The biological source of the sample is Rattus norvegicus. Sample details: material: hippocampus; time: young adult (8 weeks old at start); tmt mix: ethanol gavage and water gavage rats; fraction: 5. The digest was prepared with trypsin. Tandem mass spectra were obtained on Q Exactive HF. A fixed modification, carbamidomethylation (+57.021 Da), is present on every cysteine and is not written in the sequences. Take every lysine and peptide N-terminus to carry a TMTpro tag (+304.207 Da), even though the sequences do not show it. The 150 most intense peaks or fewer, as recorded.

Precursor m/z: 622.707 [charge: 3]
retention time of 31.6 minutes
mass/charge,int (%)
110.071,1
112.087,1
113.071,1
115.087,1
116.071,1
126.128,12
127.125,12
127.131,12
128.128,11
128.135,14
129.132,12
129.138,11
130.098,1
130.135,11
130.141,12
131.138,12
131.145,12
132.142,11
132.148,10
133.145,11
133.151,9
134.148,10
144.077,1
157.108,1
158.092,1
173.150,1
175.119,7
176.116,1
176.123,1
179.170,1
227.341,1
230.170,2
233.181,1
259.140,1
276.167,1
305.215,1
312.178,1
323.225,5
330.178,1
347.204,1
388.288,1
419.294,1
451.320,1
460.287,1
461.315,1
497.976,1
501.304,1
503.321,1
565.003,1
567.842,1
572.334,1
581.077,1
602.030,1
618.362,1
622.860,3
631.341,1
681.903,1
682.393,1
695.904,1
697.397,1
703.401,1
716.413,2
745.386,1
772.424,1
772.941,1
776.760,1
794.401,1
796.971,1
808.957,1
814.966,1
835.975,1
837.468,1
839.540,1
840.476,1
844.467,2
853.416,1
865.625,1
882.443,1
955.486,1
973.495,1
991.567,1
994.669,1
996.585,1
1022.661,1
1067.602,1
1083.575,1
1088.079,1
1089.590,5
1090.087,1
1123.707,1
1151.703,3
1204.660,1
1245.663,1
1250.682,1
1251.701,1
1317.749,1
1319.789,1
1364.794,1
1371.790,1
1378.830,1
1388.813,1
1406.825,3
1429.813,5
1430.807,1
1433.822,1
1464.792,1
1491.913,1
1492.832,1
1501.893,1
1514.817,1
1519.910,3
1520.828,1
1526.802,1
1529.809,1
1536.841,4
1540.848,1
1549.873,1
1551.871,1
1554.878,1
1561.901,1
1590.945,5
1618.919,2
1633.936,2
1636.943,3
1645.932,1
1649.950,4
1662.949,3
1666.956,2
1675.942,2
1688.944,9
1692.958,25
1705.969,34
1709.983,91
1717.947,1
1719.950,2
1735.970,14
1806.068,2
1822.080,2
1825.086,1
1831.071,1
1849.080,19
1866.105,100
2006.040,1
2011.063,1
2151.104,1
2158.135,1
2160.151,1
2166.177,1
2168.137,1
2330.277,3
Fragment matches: 112.09 R-NH3 immonium, 126.13 reporter, 127.13 reporter, 127.13 reporter, 128.13 reporter, 128.14 reporter, 129.13 reporter, 129.14 reporter, 130.14 reporter, 130.14 reporter, 131.14 reporter, 131.15 reporter, 132.14 reporter, 132.15 reporter, 133.15 reporter, 133.15 reporter, 134.15 reporter, 157.11 y1-H2O+, 158.09 y1-NH3+, 175.12 y1+, 176.12 y1+ isotope, 259.14 y2-NH3+, 276.17 y2+, 305.22 tag ion, 330.18 y3-NH3+, 347.20 y3+, 460.29 y4+, 461.32 b1+, 503.32 b3-NH3++, 567.84 b4-NH3++, 618.36 y6+, 697.40 y7-H2O+, 703.40 y10++, 865.63 a2+, 955.49 y9-H2O+, 973.50 y9+, 994.67 a3+, 1022.66 b3+, 1123.71 a4+, 1151.70 b4+, 1319.79 b6+, 1378.83 a7+, 1388.81 b7-H2O+, 1406.83 b7+, 1491.91 a8+, 1501.89 b8-H2O+, 1519.91 b8+, 1590.95 b9+, 1866.11 precursor+
Proposed sequence: RKEEPASLATR
Match confidence: 90%
PTMs: only the fixed ones | Elemental formula: C68[13C]14H142N20[15N]4O24 | Monoisotopic mass: 1865.0980 Da | Matched intensity: 53% | Backbone bonds with an ion: 10 of 10 | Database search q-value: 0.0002 | From protein: RAS protein activator like 1 (Rasal1, D3ZHY9) | Species: Rattus norvegicus | Neutral mass: 1865.099 Da | Residues whose order the peaks leave open: none